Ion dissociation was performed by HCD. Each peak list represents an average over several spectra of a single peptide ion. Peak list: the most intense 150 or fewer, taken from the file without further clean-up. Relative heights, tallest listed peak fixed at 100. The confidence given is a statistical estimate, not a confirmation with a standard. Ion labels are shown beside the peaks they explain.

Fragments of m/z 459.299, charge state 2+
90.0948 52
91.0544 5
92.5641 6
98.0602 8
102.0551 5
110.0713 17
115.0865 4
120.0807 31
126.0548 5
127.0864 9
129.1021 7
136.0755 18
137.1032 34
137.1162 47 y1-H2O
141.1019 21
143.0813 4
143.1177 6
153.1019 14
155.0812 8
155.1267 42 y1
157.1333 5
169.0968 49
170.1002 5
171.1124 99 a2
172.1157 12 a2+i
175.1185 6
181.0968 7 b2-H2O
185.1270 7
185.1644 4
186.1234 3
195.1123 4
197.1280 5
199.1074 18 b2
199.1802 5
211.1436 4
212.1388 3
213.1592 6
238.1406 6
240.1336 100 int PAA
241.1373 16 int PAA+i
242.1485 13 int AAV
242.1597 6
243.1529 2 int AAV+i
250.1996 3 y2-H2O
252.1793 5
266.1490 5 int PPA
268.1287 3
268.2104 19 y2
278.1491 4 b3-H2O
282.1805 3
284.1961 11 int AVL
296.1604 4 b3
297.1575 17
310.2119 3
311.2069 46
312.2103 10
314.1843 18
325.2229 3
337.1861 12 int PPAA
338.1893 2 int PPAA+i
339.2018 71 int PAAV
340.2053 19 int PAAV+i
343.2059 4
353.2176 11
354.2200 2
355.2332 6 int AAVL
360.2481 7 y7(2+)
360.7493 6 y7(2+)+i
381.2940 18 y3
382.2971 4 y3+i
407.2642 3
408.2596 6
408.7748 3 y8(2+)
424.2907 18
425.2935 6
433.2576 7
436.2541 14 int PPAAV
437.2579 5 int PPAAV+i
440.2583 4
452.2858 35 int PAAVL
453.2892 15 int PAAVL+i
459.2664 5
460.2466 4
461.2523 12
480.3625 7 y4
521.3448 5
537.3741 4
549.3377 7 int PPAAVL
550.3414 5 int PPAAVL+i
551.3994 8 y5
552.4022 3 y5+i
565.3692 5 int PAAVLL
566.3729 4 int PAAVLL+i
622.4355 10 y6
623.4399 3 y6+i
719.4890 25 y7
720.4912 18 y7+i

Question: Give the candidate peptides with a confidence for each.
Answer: TPPAAVLLK[Label:13C(6)15N(2)] [0.99]

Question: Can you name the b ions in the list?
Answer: b2 and b3.